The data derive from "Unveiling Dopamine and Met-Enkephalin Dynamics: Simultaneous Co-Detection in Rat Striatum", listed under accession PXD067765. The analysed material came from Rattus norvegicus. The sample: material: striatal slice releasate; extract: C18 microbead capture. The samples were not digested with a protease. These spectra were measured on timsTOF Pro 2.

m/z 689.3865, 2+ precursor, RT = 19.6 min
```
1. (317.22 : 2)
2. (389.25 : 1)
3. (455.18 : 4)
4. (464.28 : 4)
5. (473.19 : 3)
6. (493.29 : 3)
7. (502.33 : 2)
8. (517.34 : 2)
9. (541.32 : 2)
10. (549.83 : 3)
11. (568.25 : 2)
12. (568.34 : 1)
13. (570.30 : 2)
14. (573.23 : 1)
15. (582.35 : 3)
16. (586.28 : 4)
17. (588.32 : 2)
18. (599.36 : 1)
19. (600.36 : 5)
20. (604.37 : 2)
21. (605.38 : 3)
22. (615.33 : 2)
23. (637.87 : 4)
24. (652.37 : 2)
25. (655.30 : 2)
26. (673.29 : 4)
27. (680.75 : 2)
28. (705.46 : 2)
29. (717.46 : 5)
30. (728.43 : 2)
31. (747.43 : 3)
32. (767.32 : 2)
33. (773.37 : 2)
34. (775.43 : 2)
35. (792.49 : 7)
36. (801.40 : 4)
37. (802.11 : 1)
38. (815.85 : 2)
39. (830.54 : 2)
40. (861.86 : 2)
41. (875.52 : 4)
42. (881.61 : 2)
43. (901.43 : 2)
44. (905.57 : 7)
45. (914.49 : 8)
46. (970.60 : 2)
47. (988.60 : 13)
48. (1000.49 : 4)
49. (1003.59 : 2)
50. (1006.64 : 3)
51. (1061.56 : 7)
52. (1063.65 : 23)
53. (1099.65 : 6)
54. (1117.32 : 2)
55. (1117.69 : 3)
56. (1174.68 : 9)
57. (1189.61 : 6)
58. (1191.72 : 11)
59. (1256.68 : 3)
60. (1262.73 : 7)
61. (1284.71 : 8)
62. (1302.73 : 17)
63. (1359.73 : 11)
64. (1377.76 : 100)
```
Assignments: 317.22 = y3, 389.25 = int(KIF), 455.18 = b5-H2O, 464.28 = y4, 473.19 = b5, 502.33 = int(IFKL), 517.34 = int(KIFK), 586.28 = b6, 655.30 = b7-H2O, 705.46 = y6, 792.49 = y7, 801.40 = b8, 905.57 = y8, 914.49 = b9, 988.60 = y9-H2O, 1006.64 = y9, 1061.56 = b10, 1063.65 = y10, 1174.68 = y11-NH3, 1191.72 = y11, 1262.73 = y12, 1284.71 = b12-H2O, 1302.73 = b12, 1377.76 = prec
Sequence: DAQGTLSKIFKLG 99%
Modifications: none
Elemental formula: C62H104N16O19
Calculated monoisotopic mass: 1376.7664 Da
Cleavages seen: 11 of 12
Taxon: Rattus norvegicus
Order taken from the database: K11-L12